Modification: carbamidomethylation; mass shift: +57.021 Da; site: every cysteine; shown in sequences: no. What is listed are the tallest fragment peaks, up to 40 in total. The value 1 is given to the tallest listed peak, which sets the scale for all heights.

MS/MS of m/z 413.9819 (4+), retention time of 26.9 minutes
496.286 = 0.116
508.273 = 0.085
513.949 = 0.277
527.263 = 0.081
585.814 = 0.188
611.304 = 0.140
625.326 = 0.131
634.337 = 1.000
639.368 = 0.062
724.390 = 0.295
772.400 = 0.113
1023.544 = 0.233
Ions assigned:
  496.29 y4
  611.30 y5 +D
  724.39 y6 +L
  1023.54 y9 +NGK
  585.81 y10^2+ +F
  634.34 y11^2+ +P
  513.95 y14^3+ +GSK
  625.33 y11-18^2+
Hits:
* IGSKPFNGKLDVYSK (confidence 99%)
Mods: none
Bond coverage: 7 of 14
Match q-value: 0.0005
Observed mass: 1651.898 Da
Stretches of unproven order: G2-K4, N7-K9, V12-K15

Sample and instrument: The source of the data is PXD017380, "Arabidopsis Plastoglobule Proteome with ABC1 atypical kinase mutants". Species: Arabidopsis thaliana. Sample conditions: strain: Col-0; time: 2.5 weeks growth; medium: soil, 16 hour photoperiod. Peptides were produced with trypsin as the protease. Instrument | Q Exactive.